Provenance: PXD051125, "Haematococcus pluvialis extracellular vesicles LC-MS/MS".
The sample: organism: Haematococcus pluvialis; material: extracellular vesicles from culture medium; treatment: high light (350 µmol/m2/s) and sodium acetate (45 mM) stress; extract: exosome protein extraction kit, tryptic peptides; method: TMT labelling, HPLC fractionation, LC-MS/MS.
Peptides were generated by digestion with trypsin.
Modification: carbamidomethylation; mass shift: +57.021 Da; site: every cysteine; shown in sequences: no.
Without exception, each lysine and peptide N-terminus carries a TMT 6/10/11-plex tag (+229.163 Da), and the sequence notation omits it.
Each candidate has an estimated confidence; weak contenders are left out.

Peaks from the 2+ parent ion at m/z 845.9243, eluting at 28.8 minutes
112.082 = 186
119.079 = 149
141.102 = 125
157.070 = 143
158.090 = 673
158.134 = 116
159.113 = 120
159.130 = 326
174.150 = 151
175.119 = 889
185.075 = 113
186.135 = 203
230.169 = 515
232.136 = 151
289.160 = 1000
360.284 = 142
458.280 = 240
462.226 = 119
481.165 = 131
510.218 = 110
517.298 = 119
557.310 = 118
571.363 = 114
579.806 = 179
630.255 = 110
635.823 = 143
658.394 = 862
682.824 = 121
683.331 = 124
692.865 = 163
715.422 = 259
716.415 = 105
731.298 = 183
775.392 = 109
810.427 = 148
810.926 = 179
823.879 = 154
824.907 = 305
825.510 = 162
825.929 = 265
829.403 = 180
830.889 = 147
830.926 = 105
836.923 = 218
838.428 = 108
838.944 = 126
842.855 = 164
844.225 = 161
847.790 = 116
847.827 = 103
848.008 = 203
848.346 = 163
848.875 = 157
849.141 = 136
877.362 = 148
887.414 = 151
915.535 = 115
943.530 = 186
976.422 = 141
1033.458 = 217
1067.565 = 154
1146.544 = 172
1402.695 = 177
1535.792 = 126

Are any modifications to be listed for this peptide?
Negative.

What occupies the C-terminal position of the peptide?
R, arginine.

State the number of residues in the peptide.
Residue count: 13.

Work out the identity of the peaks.
y1 = 175.119 | y2 = 289.160 | y7 = 877.362 | y8 = 976.422 | y9 = 1033.458 | y10 = 1146.544 | b2 = 458.280 | b4 = 658.394 | b5 = 715.422 | b7 = 943.530 | b11 = 1402.695 | y1-NH3 = 158.090 | y6-NH3 = 731.298 | a7 = 915.535 | precursor-H2O^2 = 836.923 | whole tag = 230.169

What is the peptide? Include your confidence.
LDSIGVENTEDNR (prob. 99%)

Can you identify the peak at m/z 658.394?
The identity of the m/z 658.394 peak is b4: the first 4 residues (LDSI), charge 1+.